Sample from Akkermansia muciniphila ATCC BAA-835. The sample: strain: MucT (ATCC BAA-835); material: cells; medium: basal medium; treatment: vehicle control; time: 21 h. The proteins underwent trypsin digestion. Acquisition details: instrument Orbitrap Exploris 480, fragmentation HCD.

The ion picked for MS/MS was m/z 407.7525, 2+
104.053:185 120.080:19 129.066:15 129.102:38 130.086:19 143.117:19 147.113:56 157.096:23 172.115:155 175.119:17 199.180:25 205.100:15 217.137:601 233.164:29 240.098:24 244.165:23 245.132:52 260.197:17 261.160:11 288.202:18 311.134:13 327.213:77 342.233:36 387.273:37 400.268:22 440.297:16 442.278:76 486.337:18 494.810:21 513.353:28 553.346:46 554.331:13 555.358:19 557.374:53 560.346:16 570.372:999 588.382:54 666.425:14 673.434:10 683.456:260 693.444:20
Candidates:
1. MIGLRPK (0.99)
Molecular formula: C36H67N11O8S | Mass error: +1.2 ppm | Matched intensity: 77% | Cleavages seen: 6 of 6 | Taxon: Akkermansia muciniphila | Precursor neutral mass: 813.490 Da
Assignments: imm(M) = 104.053; y1-H2O = 129.102; y1-NH3 = 130.086; y1 = 147.113; a2 = 217.137; y2 = 244.165; b2 = 245.132; GLR internal = 327.213; y6++ = 342.233; y3 = 400.268; IGLR internal = 440.297; y4 = 513.353; y5-NH3 = 553.346; y5 = 570.372; y6-NH3 = 666.425; y6 = 683.456